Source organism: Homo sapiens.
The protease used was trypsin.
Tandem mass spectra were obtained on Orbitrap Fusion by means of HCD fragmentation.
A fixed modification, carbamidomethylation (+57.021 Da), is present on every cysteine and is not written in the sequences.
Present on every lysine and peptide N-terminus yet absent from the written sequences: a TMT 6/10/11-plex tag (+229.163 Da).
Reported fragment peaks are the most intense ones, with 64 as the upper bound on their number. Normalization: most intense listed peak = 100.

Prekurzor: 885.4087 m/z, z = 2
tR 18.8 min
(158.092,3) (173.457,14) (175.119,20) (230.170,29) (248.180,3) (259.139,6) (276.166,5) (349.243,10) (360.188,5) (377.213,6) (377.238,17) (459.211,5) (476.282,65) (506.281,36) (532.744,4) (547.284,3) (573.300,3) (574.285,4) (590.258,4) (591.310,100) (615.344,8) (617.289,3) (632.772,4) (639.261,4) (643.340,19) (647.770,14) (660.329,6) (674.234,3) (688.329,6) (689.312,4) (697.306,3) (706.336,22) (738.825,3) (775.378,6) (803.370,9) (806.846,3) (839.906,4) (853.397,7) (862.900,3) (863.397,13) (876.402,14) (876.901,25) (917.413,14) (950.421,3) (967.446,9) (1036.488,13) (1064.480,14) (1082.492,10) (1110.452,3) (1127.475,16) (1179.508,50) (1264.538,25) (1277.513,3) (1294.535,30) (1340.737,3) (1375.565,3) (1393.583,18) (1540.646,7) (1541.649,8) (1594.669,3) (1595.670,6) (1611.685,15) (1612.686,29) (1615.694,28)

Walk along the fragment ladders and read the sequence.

A precursor at m/z 885.4087 with charge 2+ means a neutral mass of 1768.803 Da.

y ladder as read from the C-terminus, with water plus a proton (19.018) as the base:
y1 175.119: +156.101 = R
y2 276.166: +101.047 = T
y3 377.213: +101.047 = T
y4 476.282: +99.069 = V
y5 591.310: +115.028 = D
y6 706.336: +115.026 = tentatively D
y7 853.397: +147.061 = F
y8 967.446: +114.049 = N
y9 1127.475: +160.029 = C(+57.02)
y10 1264.538: +137.063 = H
MH+ minus the last y ion: 505.27 = a gap that may be E + F, after taking off the terminal +229.16 (this step gives no order)

The b series is read from the N-terminus and starts from a proton (1.007):
b1 377.238: +376.231 = F with the terminal +229.16
b2 506.281: +129.043 = E
b3 643.340: +137.059 = H
b4 803.370: +160.030 = C(+57.02)
b5 917.413: +114.043 = N
b6 1064.480: +147.067 = F
b7 1179.508: +115.028 = tentatively D
b8 1294.535: +115.027 = D

That gives FEHCNF[gap 115.028]DVTTR; these steps do not settle the rest.

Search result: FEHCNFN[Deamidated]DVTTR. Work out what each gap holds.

115.028: N[Deamidated], 115.027 by calculation
Calculated mass 1768.804 Da; observed 1768.803 Da.

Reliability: high
Matched peaks:
175.119	y1
276.166	y2
377.213	y3
476.282	y4
591.310	y5
706.336	y6
853.397	y7
967.446	y8
1127.475	y9
1264.538	y10
632.772	y10(2+)
377.238	b1
506.281	b2
643.340	b3
803.370	b4
917.413	b5
1064.480	b6
532.744	b6(2+)
1179.508	b7
590.258	b7(2+)
1294.535	b8
647.770	b8(2+)
697.306	b9(2+)
158.092	y1-NH3
259.139	y2-NH3
360.188	y3-NH3
573.300	y5-H2O
574.285	y5-NH3
688.329	y6-H2O
689.312	y6-NH3
950.421	y8-NH3
1110.452	y9-NH3
1375.565	y11-H2O
1277.513	b8-NH3
639.261	b8-NH3(2+)
738.825	b10-H2O(2+)
349.243	a1
615.344	a3
775.378	a4
1036.488	a6
876.402	prec-H2O(2+)
876.901	prec-NH3(2+)
230.170	intact tag